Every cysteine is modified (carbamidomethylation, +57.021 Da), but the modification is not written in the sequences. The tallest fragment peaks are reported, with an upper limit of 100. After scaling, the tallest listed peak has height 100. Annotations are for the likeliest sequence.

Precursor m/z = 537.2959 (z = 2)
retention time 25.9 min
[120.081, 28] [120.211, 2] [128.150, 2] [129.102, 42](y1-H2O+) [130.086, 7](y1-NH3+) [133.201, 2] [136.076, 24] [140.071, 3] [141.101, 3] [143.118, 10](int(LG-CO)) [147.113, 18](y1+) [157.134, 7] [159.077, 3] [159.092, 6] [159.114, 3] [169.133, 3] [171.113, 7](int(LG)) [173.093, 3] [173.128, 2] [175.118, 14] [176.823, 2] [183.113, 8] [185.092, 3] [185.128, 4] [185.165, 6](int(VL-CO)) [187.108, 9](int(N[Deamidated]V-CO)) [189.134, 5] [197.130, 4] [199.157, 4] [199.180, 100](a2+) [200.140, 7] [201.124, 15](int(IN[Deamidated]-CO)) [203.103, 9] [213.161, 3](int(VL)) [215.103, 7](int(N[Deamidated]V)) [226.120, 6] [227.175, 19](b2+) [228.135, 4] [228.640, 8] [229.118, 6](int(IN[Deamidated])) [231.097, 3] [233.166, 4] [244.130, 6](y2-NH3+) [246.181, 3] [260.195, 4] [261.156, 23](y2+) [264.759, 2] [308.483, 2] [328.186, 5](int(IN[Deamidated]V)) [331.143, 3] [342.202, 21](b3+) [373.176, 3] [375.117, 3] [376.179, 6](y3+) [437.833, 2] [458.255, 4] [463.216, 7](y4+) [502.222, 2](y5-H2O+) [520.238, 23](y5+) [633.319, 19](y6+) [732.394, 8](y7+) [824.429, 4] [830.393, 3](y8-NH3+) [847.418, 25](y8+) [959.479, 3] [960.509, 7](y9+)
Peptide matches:
  IIN[Deamidated]VLGSDNK - 50%
  ILN[Deamidated]VLGSDNK - 50%
Leucine and isoleucine cannot be told apart here.
Neutral mass: 1072.577 Da

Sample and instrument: Enzyme used for proteolysis: trypsin. Instrument and fragmentation method: Q Exactive HF, HCD.